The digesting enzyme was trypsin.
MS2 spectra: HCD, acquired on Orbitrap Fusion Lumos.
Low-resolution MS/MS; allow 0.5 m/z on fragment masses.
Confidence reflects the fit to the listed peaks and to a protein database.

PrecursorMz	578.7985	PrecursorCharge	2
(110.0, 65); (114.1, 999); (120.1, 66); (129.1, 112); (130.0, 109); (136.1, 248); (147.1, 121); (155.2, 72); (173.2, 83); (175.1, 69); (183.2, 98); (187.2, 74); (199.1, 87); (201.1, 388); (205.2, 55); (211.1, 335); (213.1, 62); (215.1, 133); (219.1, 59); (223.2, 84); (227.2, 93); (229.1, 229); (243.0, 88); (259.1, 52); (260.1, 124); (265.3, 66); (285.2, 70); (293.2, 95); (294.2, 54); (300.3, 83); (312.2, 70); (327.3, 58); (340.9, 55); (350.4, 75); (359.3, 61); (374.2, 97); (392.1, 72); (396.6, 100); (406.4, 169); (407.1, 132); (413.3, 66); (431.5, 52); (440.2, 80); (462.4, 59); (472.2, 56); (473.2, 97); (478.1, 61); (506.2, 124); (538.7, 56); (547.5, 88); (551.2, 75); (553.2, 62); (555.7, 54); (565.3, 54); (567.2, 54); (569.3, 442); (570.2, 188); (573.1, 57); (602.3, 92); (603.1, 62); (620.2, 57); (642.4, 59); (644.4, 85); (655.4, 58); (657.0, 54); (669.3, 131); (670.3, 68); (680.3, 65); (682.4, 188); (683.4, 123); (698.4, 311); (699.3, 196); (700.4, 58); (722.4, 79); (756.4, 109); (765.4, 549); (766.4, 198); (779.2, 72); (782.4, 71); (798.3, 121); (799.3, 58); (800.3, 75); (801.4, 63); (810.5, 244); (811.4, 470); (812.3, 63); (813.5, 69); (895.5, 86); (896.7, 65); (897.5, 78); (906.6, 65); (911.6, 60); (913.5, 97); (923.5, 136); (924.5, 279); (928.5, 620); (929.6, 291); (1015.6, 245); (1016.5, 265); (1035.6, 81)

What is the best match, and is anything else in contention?
[Acetyl]-VSYYENVIK (confidence 85%)

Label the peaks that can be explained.
- 147.1: y1
- 260.1: y2
- 359.3: y3
- 473.2: y4
- 602.3: y5
- 765.4: y6
- 928.5: y7
- 1015.6: y8
- 229.1: b2
- 392.1: b3
- 798.3: b6
- 897.5: b7
- 129.1: y1-H2O
- 211.1: b2-H2O
- 374.2: b3-H2O
- 114.1: a1
- 201.1: a2
- 136.1: Y immonium
- 766.4: y6 isotope
- 799.3: b6 isotope
- 929.6: y7 isotope